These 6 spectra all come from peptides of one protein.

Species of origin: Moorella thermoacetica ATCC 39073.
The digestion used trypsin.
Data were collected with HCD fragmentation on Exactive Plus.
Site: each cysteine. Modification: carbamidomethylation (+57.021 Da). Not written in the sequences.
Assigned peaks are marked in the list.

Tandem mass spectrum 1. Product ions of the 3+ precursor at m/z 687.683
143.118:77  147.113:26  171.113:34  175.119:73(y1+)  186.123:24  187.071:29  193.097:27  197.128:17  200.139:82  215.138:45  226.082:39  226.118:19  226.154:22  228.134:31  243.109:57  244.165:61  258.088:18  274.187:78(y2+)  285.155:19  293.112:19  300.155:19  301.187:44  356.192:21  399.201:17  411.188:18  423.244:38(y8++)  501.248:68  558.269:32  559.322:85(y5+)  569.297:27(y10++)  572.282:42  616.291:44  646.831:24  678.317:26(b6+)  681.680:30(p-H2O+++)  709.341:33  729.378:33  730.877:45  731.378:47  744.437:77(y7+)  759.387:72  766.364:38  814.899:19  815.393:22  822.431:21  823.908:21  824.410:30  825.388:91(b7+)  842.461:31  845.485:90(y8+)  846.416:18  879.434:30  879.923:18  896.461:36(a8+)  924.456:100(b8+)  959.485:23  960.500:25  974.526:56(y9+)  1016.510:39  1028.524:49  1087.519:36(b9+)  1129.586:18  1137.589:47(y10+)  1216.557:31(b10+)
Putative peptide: SFREGTFVYETGKGEVVR, 99%

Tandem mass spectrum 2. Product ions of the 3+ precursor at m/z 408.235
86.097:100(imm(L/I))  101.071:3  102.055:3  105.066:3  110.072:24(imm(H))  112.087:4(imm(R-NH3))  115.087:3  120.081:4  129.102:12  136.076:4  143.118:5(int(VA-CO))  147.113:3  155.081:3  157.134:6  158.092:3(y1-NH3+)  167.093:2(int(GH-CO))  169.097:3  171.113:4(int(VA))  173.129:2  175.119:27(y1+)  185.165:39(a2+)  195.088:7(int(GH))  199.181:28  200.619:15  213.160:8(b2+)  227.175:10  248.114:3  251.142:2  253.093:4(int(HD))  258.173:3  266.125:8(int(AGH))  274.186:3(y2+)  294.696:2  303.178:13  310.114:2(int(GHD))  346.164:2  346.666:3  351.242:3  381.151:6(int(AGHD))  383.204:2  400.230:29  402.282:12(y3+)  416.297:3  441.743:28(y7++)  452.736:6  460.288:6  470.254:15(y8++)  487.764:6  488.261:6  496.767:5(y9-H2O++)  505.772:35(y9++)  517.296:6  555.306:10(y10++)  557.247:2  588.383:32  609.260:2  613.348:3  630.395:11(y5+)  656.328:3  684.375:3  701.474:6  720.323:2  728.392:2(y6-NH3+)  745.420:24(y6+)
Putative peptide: LVAGHDLDKVR, 99%

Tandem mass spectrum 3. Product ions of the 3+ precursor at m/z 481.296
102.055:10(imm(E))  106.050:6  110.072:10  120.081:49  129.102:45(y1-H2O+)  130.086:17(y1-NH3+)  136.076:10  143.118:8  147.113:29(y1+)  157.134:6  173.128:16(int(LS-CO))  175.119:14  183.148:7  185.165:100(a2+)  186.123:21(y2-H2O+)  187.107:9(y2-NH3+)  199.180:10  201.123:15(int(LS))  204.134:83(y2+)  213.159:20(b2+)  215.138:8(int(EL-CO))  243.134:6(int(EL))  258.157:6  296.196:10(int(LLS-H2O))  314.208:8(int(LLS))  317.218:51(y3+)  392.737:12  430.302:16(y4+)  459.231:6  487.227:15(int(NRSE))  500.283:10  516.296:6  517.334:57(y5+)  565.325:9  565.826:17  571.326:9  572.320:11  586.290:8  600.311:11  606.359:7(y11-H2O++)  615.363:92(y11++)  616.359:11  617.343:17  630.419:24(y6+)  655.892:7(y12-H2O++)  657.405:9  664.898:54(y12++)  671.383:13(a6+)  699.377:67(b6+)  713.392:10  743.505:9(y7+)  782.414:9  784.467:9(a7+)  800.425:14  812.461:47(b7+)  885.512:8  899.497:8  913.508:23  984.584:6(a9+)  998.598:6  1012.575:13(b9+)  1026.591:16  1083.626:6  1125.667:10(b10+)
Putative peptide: LVNRSELLSLLGK, 99%

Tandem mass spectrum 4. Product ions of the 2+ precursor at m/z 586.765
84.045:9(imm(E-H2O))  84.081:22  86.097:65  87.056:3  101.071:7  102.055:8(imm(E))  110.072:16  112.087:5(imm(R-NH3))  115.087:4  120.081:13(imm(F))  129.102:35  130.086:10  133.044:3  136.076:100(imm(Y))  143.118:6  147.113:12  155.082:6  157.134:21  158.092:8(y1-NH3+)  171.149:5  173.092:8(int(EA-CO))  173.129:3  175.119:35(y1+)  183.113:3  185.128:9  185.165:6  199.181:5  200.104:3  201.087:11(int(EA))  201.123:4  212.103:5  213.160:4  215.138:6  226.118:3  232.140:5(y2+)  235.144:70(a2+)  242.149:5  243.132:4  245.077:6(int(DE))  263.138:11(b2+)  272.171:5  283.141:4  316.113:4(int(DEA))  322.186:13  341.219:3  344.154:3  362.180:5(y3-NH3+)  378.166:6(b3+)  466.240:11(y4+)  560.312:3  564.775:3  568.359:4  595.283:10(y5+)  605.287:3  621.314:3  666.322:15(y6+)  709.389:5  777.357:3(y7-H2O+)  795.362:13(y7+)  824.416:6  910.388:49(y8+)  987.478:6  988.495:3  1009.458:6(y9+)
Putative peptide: YVDEAESFGR, 99%

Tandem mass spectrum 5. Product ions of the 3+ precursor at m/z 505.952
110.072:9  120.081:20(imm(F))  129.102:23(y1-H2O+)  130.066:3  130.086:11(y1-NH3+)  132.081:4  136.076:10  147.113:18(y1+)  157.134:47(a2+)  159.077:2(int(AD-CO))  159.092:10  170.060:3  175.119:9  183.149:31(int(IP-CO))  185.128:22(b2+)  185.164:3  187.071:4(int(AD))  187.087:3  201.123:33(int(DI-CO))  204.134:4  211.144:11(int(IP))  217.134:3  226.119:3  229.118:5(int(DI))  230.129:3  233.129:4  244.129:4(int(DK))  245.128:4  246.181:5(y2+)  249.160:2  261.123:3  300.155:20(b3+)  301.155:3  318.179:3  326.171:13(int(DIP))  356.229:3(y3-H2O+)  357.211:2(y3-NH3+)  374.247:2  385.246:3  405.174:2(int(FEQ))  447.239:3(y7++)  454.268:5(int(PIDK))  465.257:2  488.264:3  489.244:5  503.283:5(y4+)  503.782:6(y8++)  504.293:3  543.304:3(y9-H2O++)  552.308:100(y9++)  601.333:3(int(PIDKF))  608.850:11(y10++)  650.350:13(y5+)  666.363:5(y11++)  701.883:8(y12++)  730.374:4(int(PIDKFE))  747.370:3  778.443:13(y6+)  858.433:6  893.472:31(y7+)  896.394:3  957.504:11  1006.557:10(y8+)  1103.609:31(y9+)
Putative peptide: LADIPIDKFEQVK, 99%

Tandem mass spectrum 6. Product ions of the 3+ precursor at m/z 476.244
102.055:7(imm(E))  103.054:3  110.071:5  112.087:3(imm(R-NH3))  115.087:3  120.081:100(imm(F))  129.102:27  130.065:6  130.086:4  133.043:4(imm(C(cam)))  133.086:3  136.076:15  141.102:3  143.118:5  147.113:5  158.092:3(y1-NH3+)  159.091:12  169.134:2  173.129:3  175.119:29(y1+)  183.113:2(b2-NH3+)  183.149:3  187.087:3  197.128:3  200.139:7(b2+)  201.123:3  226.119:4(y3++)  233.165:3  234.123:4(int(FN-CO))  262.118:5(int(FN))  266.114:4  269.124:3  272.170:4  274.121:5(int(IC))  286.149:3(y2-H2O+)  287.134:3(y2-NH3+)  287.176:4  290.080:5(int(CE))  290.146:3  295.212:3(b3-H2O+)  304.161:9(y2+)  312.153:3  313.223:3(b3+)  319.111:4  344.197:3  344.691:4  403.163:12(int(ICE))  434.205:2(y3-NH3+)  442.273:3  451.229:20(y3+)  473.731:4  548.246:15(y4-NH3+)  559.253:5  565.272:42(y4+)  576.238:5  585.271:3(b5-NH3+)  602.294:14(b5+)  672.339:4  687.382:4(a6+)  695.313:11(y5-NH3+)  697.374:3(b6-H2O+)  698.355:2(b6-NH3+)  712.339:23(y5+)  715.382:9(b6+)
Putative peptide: AKICELFNFER, 98%

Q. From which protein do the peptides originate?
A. AAA+ ATPase domain-containing protein (Moth_0638, Q2RKS3).

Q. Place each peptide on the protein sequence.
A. AKICELFNFER (2-12), YVDEAESFGR (221-230), SFREGTFVYETGKGEVVR (505-522), LADIPIDKFEQVK (872-884), LVNRSELLSLLGK (966-978), LVAGHDLDKVR (1185-1195).

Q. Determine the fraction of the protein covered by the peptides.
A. They cover 76 of 1203 residues (6%).